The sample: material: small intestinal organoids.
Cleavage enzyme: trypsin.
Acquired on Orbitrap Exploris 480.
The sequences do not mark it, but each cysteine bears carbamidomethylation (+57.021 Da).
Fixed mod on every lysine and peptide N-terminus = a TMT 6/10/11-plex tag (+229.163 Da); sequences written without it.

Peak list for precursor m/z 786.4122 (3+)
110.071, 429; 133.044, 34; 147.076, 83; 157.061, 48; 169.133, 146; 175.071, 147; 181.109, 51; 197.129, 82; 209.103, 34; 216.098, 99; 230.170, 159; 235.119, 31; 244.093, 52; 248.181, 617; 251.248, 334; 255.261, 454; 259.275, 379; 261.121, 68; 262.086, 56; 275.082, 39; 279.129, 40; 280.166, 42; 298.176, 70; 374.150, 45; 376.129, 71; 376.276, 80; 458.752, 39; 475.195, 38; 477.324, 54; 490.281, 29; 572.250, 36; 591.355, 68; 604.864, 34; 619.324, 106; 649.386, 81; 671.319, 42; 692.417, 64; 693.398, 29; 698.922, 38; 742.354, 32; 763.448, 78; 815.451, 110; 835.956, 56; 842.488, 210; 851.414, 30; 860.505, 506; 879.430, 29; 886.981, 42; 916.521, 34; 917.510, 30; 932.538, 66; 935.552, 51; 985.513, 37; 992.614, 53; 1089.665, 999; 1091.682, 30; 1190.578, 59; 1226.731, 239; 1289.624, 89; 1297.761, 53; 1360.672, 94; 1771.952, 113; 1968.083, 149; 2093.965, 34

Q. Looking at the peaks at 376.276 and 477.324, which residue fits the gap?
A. The spacing comes out at 101.048. That corresponds to threonine (T), residue mass 101.048.

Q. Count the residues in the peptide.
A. Residues: 18.

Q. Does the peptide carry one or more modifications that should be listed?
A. The answer is no.

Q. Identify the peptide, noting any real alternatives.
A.
* SSSQPVTCNVAHPATNTK (confident)

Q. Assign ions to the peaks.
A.
mz,ion
376.276,y1 +K
477.324,y2 +T
591.355,y3 +N
692.417,y4 +T
763.448,y5 +A
860.505,y6 +P
619.324,b4
815.451,b6 +PV
1190.578,b9 +TCN
1289.624,b10 +V
1360.672,b11 +A
842.488,y6-H2O
490.281,y7-H2O++
280.166,internal PVT-H2O
298.176,internal PVT
374.150,internal CNV
376.129,internal TCN
475.195,internal VTCN
572.250,internal PVTCN
671.319,internal PVTCNV
110.071,imm(H)
133.044,imm(C(cam))
230.170,whole tag

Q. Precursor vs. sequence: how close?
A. The mass error is -2.7 ppm, as the calculated m/z is 786.4143.